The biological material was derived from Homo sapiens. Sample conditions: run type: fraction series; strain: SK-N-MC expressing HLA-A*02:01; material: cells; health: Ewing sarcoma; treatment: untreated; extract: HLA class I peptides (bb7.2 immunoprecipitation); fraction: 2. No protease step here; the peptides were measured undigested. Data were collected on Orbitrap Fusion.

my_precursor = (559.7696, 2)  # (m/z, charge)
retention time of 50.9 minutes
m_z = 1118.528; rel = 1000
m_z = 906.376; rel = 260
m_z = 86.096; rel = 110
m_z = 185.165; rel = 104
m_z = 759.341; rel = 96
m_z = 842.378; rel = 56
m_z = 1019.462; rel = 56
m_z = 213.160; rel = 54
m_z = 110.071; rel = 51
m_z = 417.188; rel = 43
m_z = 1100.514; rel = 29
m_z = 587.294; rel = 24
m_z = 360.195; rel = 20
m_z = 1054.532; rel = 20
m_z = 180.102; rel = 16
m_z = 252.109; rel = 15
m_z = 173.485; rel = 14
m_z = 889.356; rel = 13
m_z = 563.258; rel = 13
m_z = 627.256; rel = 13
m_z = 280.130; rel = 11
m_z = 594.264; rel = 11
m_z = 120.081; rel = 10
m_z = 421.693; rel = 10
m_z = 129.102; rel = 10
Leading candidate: VIM[Oxidation]GDGIHNF (low); alternatively VIM[Oxidation]GDGLHNF (low)
These differ only by I and L, which have the same mass.
Peak assignments under the best match:
280.130  y2+
417.188  y3+
587.294  y5+
759.341  y7+
906.376  y8+
1019.462  y9+
213.160  b2+
360.195  b3+
842.378  y8-CH4SO+
889.356  y8-NH3+
185.165  a2+
1118.528  precursor+
252.109  int HN
86.096  Imm-L/I
110.071  Imm-H
120.081  Imm-F